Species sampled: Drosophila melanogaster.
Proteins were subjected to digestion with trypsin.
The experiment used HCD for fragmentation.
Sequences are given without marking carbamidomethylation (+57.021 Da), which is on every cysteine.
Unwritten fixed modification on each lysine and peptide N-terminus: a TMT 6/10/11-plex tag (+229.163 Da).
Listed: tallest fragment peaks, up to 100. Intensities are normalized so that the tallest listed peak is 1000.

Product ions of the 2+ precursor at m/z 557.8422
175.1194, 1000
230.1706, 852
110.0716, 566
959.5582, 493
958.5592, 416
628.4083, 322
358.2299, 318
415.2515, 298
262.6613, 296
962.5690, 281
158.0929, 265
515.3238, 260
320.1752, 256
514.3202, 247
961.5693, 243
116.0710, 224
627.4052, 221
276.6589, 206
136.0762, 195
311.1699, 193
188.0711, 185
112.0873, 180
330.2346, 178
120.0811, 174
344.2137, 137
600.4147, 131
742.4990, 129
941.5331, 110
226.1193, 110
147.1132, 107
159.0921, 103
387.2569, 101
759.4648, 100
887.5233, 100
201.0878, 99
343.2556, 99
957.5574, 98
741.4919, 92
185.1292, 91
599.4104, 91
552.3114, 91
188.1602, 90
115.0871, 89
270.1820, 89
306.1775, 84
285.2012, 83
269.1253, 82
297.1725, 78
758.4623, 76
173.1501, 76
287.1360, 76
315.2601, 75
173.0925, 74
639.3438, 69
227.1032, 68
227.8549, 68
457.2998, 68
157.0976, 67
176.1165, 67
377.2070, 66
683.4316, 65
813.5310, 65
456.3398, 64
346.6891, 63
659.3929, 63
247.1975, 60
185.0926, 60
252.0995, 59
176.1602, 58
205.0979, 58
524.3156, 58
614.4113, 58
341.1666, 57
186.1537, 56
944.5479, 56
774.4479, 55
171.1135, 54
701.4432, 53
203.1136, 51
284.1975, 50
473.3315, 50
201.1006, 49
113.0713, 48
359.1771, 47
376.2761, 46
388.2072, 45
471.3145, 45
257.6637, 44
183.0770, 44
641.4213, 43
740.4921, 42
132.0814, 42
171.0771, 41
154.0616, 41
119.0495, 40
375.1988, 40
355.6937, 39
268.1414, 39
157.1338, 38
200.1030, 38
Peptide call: QVGLLAER, 98%
Mods: only the fixed ones | Molecular formula: C46[13C]4H88N13[15N]O14 | Calculated monoisotopic mass: 1113.6709 Da | Explained intensity: 27% | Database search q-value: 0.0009 | Protein: Protein arginine methyltransferase NDUFAF7 homolog, mitochondrial (CG17726, Q9VGR2) | Residues: 292-299 | Measured neutral mass: 1113.670 Da
Identified fragments: 175.1194 -> y1 +R, 375.1988 -> y3 +AE, 358.2299 -> b1 +Q, 457.2998 -> b2 +V, 514.3202 -> b3 +G, 627.4052 -> b4 +L, 740.4921 -> b5 +L, 158.0929 -> y1-17, 287.1360 -> y2-17, 330.2346 -> a1, 599.4104 -> a4, 112.0873 -> imm. R-17, 230.1706 -> intact tag